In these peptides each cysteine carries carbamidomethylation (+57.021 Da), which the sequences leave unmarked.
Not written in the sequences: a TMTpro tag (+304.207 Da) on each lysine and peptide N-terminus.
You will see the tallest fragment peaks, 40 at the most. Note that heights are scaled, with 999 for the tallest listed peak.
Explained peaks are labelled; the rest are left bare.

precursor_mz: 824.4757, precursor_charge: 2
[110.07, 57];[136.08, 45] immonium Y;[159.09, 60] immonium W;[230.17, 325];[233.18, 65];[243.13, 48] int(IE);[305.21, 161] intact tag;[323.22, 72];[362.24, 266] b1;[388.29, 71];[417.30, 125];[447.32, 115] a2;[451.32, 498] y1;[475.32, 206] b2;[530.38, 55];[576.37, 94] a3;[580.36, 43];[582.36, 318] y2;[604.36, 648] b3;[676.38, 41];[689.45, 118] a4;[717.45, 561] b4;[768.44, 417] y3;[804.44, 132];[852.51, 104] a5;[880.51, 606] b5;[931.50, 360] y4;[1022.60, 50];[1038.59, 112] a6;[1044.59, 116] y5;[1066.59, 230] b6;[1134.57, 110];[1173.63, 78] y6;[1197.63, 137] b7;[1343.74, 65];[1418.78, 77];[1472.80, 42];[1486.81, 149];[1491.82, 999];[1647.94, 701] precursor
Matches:
- GIEIYWMK (99%)
Calculated monoisotopic mass: 1646.9351 Da

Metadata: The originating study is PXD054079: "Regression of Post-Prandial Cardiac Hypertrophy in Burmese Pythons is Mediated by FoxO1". The material is from Python bivittatus. Conditions of this sample: material: heart ventricle tissue; mixed: pooled feeding timepoints (TMT multiplex). Protease used: trypsin. The instrument used was Q Exactive HF-X. Multiply charged fragments may be listed at their singly charged m/z, since the data were charge-deconvoluted.